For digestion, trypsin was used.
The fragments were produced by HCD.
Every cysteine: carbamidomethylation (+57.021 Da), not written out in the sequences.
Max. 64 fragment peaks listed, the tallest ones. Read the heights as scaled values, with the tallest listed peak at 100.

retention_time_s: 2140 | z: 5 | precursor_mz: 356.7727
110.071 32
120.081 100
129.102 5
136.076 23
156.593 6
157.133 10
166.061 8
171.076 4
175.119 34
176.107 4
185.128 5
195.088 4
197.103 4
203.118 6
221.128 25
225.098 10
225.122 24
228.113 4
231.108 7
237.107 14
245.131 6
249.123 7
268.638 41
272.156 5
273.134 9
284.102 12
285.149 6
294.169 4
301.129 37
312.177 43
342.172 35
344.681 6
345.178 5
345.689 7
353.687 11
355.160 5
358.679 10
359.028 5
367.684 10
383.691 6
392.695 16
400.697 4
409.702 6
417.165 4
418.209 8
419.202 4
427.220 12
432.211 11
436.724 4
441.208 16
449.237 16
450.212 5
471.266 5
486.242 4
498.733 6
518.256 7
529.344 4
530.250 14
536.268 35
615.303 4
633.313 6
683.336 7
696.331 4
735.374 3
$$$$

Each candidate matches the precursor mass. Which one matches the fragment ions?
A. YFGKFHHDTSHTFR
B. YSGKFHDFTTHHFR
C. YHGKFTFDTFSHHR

C, i.e. YHGKFTFDTFSHHR. Matched b and y ions: 2 for A, 2 for B and 16 for C.

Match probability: 0.99
Annotation:
y1 +R	175.12
y2 +H	312.18
y2^2+	156.59
y3 +H	449.24
y3^2+	225.12
y4 +S	536.27
y4^2+	268.64
y5 +F	683.34
y5^2+	342.17
y6^2+ +T	392.70
y7^2+ +D	450.21
b2 +YH	301.13
b4 +GK	486.24
b5 +F	633.31
b6^2+ +T	367.68
b8^2+ +FD	498.73
y2-H2O	294.17
y4-H2O	518.26
y6-H2O^2+	383.69
y7-H2O^2+	441.21
b5-H2O	615.30
b6-H2O^2+	358.68
a2	273.13
HG internal	195.09
SH-CO internal	197.10
FT-CO internal	221.13
SH internal	225.10
FT internal	249.12
Imm-H	110.07
Imm-F	120.08
Imm-Y	136.08